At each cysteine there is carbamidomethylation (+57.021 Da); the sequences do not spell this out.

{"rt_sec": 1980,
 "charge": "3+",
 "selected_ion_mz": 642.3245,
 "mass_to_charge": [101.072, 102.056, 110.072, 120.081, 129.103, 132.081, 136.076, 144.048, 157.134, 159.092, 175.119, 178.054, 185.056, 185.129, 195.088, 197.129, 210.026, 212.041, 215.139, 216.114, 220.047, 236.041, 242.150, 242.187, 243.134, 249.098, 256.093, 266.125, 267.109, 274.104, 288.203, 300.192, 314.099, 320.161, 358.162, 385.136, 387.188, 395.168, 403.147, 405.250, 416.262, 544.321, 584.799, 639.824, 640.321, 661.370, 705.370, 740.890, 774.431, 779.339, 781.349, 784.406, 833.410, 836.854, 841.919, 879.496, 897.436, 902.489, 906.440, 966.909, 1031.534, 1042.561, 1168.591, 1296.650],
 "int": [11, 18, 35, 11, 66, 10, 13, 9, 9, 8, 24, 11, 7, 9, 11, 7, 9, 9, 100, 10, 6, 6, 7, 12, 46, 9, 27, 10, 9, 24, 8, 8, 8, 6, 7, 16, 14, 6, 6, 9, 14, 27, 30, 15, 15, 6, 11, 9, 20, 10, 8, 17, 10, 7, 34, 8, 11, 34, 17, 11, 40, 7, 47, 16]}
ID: IEDSALQHEQMVQQLR (confidence 99%)
Mods: none; Theoretical neutral mass: 1923.9473 Da; Error: +2.3 ppm; Explained intensity: 71%; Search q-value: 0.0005; Cleavage: one end was not made by the enzyme
Peak assignments:
m/z 175.119: y1
m/z 288.203: y2
m/z 416.262: y3
m/z 544.321: y4
m/z 774.431: y6
m/z 902.489: y7
m/z 1031.534: y8
m/z 1168.591: y9
m/z 584.799: y9^2+
m/z 1296.650: y10
m/z 705.370: y11^2+
m/z 740.890: y12^2+
m/z 784.406: y13^2+
m/z 841.919: y14^2+
m/z 906.440: y15^2+
m/z 243.134: b2
m/z 358.162: b3
m/z 639.824: y10-H2O^2+
m/z 640.321: y10-NH3^2+
m/z 833.410: y14-NH3^2+
m/z 897.436: y15-H2O^2+
m/z 215.139: a2
m/z 157.134: AL-CO internal
m/z 185.129: AL internal
m/z 242.150: LQ internal
m/z 249.098: HE-H2O internal
m/z 256.093: DSA-H2O internal
m/z 266.125: QH internal
m/z 267.109: HE internal
m/z 274.104: DSA internal
m/z 387.188: DSAL internal
m/z 395.168: QHE internal
m/z 403.147: EDSA internal
m/z 101.072: imm Q
m/z 102.056: imm E
m/z 110.072: imm H

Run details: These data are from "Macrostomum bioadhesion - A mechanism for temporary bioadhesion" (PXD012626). Organism: Macrostomum lignano. The sample: strain: DV1; material: tail tissue; extract: deglycosylated. Cleaved with Lys-N. Instrument and fragmentation method: Q Exactive, HCD.